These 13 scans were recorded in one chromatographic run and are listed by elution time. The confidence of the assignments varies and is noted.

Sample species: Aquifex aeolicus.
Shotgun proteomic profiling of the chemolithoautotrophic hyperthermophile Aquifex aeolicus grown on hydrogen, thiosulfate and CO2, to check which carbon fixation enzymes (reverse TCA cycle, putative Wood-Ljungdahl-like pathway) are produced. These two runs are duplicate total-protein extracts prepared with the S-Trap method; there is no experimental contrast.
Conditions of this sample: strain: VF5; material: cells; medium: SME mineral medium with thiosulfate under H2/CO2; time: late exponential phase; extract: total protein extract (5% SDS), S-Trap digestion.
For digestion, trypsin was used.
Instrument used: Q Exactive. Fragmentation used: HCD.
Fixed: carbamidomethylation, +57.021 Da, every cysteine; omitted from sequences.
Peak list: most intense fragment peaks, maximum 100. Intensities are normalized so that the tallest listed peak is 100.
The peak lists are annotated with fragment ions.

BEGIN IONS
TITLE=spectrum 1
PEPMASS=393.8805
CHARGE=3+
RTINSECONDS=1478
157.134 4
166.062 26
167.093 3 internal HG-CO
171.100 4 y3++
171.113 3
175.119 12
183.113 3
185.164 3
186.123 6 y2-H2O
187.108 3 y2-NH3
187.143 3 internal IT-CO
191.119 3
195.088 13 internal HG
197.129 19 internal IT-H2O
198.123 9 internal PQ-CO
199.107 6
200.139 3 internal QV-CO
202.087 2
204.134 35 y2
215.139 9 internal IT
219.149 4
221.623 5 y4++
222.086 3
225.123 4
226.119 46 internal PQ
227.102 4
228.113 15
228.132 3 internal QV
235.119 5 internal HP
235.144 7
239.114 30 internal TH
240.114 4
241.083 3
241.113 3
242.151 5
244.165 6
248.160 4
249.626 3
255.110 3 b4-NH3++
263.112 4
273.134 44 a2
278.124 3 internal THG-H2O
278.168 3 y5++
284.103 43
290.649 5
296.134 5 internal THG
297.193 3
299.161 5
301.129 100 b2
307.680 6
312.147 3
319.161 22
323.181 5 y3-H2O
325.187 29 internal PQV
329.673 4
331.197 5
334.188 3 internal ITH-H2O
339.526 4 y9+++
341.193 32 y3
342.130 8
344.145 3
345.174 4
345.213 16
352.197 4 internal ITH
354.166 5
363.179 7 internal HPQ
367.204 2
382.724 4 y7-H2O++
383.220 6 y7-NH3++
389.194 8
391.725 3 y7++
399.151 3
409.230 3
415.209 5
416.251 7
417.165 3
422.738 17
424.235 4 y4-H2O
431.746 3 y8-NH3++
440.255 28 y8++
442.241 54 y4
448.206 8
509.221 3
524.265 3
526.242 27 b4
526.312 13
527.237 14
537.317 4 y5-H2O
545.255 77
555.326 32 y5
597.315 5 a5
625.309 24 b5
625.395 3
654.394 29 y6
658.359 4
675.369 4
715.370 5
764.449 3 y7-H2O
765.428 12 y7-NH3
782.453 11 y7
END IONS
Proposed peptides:
* YHPQVITHGK | firm
Mods: none | Molecular formula: C54H82N16O14 | Matched intensity: 61% | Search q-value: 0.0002 | From protein: Ferredoxin oxidoreductase gamma subunit (forG2, O67231) | Species: Aquifex aeolicus | Measured neutral mass: 1178.620 Da | Order not shown by the fragments: G9-K10

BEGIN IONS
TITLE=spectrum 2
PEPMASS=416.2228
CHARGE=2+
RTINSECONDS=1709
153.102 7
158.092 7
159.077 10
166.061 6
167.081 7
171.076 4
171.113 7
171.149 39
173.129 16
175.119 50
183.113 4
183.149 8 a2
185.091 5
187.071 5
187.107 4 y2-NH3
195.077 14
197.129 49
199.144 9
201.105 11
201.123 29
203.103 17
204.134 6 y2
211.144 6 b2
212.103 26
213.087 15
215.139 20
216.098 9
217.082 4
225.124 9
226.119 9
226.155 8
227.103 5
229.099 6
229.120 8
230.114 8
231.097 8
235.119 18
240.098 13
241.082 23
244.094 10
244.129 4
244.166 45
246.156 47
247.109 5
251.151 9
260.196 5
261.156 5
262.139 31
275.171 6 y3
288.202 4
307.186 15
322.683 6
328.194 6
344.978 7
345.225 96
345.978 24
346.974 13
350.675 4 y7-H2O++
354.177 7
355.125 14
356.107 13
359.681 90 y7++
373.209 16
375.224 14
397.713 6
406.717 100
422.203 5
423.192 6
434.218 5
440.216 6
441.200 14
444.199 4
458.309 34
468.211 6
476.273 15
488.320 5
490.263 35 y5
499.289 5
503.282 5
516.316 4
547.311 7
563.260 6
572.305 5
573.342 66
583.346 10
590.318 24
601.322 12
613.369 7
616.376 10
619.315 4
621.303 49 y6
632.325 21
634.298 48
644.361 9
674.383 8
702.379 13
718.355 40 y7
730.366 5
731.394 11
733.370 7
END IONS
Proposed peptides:
* LPMSQAGK | firm
Mods: none | Molecular formula: C35H62N10O11S | Matched intensity: 15% | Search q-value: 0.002 | From protein: Small ribosomal subunit protein bS1 (rpsA, O67462) | Species: Aquifex aeolicus | Measured neutral mass: 830.431 Da | Order not shown by the fragments: S4-Q5, G7-K8

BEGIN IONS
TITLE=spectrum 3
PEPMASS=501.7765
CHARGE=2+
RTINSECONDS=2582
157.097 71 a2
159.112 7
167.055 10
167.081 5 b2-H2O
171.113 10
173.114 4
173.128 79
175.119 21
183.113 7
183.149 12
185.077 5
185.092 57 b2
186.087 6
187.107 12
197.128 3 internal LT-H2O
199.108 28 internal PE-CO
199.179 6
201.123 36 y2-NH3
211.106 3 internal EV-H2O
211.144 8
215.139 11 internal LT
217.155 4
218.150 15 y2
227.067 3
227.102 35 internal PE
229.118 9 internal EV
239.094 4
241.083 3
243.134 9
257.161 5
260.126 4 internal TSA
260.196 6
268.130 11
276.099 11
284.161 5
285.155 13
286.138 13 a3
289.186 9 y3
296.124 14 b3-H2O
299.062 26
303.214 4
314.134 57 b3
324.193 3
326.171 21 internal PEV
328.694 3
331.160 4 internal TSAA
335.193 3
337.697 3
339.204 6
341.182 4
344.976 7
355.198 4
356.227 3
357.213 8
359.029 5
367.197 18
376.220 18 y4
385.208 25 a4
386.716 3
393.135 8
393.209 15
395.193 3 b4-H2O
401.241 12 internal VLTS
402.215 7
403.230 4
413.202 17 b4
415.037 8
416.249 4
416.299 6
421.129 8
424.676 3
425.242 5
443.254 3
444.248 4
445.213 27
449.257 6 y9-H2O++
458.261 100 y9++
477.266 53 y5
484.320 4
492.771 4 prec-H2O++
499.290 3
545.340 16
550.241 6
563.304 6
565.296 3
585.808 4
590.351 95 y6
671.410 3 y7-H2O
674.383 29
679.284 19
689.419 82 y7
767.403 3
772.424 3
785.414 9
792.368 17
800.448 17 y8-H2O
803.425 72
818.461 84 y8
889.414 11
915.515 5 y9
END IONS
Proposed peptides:
* SPEVLTSAAK | firm
Mods: none | Molecular formula: C43H75N11O16 | Matched intensity: 58% | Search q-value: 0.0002 | From protein: Uncharacterized protein aq_2175 (aq_2175, O67924) | Species: Aquifex aeolicus | Measured neutral mass: 1001.538 Da | Order not shown by the fragments: A9-K10

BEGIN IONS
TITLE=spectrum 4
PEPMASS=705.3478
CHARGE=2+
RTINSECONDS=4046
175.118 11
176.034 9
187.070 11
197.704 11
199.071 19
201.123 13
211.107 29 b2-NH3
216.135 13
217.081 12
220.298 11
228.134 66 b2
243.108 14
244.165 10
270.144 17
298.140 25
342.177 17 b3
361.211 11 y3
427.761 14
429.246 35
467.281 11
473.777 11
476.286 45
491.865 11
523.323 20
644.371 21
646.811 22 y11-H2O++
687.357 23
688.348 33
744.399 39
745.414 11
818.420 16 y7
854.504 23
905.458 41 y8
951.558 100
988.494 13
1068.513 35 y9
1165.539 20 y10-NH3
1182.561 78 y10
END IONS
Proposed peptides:
* VQNYSIENTVDK | good
Mods: none | Molecular formula: C60H96N16O23 | Matched intensity: 36% | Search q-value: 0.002 | From protein: Glucosyl transferase I (rfaG, O67880) | Species: Aquifex aeolicus | Measured neutral mass: 1408.681 Da | Order not shown by the fragments: V1-Q2, I6-T9, V10-K12

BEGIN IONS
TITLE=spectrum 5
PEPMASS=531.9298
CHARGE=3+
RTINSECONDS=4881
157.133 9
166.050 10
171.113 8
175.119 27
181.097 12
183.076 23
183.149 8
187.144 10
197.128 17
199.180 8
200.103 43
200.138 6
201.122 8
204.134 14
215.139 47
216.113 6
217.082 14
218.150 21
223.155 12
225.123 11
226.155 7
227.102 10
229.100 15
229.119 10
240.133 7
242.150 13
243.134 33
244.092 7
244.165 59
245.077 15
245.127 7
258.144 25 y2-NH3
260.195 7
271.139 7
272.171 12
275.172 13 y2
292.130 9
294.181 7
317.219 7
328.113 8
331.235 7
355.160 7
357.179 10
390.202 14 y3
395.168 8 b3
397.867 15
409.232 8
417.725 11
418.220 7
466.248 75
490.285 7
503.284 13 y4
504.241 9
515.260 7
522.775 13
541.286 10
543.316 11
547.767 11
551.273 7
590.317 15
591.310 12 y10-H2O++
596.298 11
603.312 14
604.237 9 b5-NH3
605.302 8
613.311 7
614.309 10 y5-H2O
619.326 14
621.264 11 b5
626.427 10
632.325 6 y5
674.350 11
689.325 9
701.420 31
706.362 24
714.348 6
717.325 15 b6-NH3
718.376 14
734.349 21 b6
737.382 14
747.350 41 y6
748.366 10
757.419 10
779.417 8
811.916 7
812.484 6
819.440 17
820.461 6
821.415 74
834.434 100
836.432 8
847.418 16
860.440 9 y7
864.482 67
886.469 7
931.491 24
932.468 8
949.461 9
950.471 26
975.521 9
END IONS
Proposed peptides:
* QEHPELIDEIDQK | good
Mods: none | Molecular formula: C68H108N18O26 | Matched intensity: 13% | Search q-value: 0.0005 | From protein: Protein RecA (recA, O67905) | Species: Aquifex aeolicus | Measured neutral mass: 1592.768 Da | Order not shown by the fragments: Q1-H3, P4-E5, Q12-K13

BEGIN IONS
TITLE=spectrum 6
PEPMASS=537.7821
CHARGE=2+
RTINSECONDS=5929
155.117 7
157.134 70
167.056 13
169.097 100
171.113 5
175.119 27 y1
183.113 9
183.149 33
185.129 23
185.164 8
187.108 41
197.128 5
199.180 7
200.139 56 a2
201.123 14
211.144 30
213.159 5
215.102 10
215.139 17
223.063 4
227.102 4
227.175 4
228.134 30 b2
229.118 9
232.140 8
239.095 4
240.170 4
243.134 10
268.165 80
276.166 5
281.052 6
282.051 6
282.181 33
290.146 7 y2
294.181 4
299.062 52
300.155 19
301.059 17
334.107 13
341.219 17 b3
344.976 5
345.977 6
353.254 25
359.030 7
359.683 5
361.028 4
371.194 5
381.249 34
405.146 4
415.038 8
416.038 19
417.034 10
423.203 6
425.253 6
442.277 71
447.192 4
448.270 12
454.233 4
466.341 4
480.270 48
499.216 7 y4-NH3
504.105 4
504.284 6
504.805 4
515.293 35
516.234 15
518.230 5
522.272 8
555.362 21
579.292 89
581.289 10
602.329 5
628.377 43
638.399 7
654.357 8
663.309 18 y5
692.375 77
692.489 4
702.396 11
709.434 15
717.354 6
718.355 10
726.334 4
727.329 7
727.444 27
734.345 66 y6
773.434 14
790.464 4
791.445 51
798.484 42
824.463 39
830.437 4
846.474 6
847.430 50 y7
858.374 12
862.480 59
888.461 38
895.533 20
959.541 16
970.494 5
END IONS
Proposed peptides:
* NLIAFPEDR | good
Mods: none | Molecular formula: C48H75N13O15 | Matched intensity: 14% | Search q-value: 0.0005 | From protein: NADH-quinone oxidoreductase subunit C/D 1 (nuoC1, O66826) | Species: Aquifex aeolicus | Measured neutral mass: 1073.550 Da | Order not shown by the fragments: N1-L2, F5-E7

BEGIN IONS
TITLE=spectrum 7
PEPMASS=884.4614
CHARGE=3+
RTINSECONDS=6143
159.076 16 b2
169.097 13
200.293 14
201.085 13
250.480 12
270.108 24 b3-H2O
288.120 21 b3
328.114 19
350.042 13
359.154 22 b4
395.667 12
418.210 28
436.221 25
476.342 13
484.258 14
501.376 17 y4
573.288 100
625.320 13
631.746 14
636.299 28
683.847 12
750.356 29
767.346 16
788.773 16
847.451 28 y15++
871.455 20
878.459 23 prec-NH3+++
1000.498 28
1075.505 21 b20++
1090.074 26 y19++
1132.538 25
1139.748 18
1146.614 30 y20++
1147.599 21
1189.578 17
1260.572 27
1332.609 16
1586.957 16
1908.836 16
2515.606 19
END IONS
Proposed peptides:
* ASEALEDLKGDNHDQQLGIDIIKK as its M+1 isotope | good
Mods: none | Molecular formula: C113H188N32O41 | Matched intensity: 27% | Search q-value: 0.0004 | From protein: Chaperonin GroEL (groEL, O67943) | Species: Aquifex aeolicus | Measured neutral mass: 2650.362 Da (M+1 peak) | Order not shown by the fragments: A1-S2, E6-K9, G10-D20, I21-K24

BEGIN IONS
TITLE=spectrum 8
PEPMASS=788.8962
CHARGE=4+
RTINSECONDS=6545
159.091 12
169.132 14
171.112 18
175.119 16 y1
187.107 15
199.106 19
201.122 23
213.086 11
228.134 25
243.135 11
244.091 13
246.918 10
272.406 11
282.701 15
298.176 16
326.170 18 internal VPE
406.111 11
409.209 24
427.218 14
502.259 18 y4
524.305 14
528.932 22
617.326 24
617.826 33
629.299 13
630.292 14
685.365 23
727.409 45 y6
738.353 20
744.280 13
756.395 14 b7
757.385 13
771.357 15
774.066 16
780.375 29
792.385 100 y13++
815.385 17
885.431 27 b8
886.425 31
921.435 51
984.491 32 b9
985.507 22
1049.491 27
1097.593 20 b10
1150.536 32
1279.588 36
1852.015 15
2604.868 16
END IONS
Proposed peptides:
* KIVDENGEVLEENVPECEEVLPKPETR as its M+1 isotope | good
Mods: only the fixed ones | Molecular formula: C134H219N35O50S | Matched intensity: 28% | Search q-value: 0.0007 | From protein: Penicillin-binding protein 1A (mrcA, O66874) | Species: Aquifex aeolicus | Measured neutral mass: 3151.556 Da (M+1 peak) | Order not shown by the fragments: K1-G7, E11-V14, P15-L21, P22-K23, P24-T26

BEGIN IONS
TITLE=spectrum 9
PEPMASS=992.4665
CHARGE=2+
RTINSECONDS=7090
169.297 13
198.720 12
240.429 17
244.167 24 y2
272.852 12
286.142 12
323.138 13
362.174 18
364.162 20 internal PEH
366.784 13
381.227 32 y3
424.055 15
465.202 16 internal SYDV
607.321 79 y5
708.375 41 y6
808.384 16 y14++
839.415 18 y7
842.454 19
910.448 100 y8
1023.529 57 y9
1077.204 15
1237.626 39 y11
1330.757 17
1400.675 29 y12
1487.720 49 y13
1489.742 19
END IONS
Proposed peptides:
* YGFQSYDVIAMTPEHPK as its M+1 isotope | firm
Mods: none | Molecular formula: C91H131N21O27S | Matched intensity: 73% | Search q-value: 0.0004 | From protein: Acireductone dioxygenase (mtnD, O67785) | Species: Aquifex aeolicus | Measured neutral mass: 1982.918 Da (M+1 peak) | Order not shown by the fragments: Y1-F3, D7-V8, P13-E14, P16-K17

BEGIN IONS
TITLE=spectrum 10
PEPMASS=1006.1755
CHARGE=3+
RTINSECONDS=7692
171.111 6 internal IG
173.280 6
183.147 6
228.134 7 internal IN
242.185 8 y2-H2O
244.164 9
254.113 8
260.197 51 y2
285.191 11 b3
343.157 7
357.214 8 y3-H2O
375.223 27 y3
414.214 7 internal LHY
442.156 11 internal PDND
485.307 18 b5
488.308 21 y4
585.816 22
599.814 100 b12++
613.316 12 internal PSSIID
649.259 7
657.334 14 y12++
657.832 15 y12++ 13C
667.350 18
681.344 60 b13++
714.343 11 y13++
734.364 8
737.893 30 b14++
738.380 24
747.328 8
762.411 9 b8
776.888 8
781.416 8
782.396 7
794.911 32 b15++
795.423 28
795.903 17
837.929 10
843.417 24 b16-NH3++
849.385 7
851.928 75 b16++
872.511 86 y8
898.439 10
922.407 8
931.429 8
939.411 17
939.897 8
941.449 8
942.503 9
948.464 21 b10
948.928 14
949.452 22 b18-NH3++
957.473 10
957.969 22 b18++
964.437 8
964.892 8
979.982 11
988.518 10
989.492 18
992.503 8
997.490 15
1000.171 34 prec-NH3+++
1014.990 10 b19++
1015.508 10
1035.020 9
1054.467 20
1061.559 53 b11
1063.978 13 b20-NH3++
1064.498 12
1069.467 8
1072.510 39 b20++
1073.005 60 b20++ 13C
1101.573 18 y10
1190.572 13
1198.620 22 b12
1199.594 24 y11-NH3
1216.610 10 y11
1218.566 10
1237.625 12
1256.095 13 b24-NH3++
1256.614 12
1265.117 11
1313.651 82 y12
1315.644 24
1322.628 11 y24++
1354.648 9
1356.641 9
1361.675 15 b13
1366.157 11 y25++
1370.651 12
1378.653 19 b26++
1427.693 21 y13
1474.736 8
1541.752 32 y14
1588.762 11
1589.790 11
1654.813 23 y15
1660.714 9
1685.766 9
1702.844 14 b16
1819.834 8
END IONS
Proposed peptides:
* KGVSIGGYGELHYINNPDNDPSSIIDLK as its M+1 isotope | firm
Mods: none | Molecular formula: C133H207N35O45 | Matched intensity: 67% | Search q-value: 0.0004 | From protein: Uncharacterized protein aq_1259 (aq_1259, O67300) | Species: Aquifex aeolicus | Measured neutral mass: 3015.505 Da (M+1 peak) | Order not shown by the fragments: K1-V3, G6-Y8, G9-E10, P21-I24, L27-K28

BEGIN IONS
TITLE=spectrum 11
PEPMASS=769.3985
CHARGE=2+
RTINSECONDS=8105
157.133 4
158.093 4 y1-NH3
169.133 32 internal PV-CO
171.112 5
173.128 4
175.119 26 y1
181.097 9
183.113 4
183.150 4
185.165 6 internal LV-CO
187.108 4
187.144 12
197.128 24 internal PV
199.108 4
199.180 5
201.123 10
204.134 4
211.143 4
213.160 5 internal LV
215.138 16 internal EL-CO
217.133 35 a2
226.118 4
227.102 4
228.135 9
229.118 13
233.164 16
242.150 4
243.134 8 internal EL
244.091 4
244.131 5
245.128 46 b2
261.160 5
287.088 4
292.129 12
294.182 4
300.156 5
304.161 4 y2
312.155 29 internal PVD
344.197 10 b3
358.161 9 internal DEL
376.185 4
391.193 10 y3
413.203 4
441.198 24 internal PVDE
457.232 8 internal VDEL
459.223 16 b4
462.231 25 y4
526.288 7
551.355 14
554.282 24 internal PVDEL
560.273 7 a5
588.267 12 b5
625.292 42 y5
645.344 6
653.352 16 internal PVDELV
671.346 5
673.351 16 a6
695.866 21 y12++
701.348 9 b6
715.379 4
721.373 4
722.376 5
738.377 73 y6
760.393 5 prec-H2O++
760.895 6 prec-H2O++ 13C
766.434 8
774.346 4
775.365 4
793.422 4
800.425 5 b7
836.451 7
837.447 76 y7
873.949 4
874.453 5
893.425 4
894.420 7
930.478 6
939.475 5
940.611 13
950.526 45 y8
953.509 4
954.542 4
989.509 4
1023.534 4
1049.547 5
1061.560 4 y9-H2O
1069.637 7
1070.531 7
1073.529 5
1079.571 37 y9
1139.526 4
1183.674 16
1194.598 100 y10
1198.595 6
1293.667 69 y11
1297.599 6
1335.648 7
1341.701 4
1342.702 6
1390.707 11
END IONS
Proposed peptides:
* FPVDELVLYASER | firm
Mods: none | Molecular formula: C71H108N16O22 | Matched intensity: 70% | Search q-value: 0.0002 | From protein: Aspartate-semialdehyde dehydrogenase (asd, O67716) | Species: Aquifex aeolicus | Measured neutral mass: 1536.782 Da | Order not shown by the fragments: none

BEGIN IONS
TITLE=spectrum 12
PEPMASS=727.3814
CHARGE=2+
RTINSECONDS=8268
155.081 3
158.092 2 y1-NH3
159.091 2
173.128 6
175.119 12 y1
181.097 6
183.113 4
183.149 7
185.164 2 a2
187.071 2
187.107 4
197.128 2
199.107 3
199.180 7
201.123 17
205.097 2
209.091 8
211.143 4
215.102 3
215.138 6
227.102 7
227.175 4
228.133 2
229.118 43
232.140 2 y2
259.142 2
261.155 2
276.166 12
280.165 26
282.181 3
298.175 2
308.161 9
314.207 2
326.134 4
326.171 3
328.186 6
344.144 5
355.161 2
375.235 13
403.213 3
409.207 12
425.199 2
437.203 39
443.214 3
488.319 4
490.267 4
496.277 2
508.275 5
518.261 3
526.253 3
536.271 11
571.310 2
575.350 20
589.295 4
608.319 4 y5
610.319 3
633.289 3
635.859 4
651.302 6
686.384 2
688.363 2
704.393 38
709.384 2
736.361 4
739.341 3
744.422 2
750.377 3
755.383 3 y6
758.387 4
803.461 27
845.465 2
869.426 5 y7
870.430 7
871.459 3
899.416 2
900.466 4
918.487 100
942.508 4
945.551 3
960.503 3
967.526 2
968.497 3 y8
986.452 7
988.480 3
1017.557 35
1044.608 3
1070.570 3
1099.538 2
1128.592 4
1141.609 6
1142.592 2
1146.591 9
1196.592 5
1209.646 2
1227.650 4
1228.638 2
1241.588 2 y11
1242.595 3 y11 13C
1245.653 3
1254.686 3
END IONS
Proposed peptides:
* LVGSEVNFYNVGR | tentative
Measured neutral mass: 1452.748 Da

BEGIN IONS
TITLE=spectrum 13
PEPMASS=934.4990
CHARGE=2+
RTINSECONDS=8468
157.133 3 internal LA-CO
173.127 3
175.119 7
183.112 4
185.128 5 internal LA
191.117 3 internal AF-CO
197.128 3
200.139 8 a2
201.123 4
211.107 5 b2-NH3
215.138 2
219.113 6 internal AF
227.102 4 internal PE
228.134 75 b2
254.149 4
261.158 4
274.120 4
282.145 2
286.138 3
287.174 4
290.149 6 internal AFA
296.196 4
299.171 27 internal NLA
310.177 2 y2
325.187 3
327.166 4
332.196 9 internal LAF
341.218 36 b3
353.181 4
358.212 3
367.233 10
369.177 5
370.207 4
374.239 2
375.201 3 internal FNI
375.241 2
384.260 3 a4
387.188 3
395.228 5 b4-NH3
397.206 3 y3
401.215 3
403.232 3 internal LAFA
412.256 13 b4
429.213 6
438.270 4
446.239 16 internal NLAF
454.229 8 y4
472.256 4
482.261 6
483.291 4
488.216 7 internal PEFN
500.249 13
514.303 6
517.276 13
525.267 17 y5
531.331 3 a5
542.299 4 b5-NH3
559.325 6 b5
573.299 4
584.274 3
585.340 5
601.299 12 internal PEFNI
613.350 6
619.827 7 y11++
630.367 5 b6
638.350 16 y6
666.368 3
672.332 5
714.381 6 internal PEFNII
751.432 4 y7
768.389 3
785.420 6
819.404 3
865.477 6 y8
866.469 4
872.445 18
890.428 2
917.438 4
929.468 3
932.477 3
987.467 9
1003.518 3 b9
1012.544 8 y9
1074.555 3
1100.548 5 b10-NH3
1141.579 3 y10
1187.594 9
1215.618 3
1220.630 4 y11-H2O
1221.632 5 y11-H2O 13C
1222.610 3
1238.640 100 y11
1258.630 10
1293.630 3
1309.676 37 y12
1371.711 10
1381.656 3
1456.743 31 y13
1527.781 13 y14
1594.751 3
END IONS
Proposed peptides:
* INLAFAPEFNIIAGSYK | firm
Mods: none | Molecular formula: C89H134N20O24 | Matched intensity: 67% | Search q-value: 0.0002 | From protein: Porin (aq_1862, O67714) | Species: Aquifex aeolicus | Measured neutral mass: 1866.983 Da | Order not shown by the fragments: I1-N2, Y16-K17